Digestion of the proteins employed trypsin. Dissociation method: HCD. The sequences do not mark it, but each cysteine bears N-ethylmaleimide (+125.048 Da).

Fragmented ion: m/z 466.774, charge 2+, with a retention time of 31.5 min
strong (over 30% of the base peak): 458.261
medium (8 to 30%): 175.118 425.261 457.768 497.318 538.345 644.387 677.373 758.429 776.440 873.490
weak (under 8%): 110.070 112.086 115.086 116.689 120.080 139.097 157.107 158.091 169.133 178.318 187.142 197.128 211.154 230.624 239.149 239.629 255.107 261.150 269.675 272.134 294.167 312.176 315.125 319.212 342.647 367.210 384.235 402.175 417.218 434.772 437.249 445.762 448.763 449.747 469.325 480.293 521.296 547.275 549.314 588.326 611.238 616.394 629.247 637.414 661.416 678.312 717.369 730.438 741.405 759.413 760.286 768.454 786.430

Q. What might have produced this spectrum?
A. RVQLFNR (99%)

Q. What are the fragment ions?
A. 458.261 is precursor-NH3^2+; 175.118 is y1; 758.429 is b6; 776.440 is y6; 497.318 is b4; 457.768 is precursor-H2O^2+; 644.387 is b5; 677.373 is y5; 120.080 is imm(F); 759.413 is y6-NH3; 272.134 is y2-NH3; 384.235 is b3; 469.325 is a4; 112.086 is imm(R-NH3); 549.314 is y4; 157.107 is y1-H2O; 158.091 is y1-NH3; 730.438 is a6; 741.405 is b6-NH3; 616.394 is a5; 480.293 is b4-NH3; 367.210 is b3-NH3; 239.149 is b2-NH3